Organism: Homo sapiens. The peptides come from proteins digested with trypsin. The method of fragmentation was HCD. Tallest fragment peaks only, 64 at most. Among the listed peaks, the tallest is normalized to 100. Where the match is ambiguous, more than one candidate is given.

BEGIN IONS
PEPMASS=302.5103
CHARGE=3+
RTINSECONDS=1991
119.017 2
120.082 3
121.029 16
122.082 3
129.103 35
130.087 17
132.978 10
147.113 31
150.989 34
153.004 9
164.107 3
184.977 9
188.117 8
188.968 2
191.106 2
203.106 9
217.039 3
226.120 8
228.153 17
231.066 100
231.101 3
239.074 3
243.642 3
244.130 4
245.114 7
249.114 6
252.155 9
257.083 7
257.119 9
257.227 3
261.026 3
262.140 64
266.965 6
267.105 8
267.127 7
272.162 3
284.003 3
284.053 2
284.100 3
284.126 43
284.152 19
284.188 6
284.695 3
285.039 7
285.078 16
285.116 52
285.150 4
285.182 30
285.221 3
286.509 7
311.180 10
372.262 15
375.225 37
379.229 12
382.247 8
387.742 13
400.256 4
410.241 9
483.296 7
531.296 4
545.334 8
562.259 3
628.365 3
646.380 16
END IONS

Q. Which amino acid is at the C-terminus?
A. Residue: lysine (K).

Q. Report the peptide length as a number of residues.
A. Number of residues: 8.

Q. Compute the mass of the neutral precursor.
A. (m/z − 1.00728) × 3 = 904.509 Da.

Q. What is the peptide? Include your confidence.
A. MKTGLIDK - high

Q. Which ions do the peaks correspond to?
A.
262.140 → y(2)
375.225 → y(3)
129.103 → y(1)-18
147.113 → y(1)
130.087 → y(1)-17
646.380 → y(6)
387.742 → y(7)^2+
379.229 → y(7)-17^2+
545.334 → y(5)
188.117 → y(3)^2+
245.114 → y(2)-17
531.296 → b(5)
244.130 → y(2)-18
400.256 → int. KTGL
272.162 → int. TGL
628.365 → y(6)-18

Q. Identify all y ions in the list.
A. y1, y2, y3, y5, y6 and y7.

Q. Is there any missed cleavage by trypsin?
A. 1 altogether: after K2.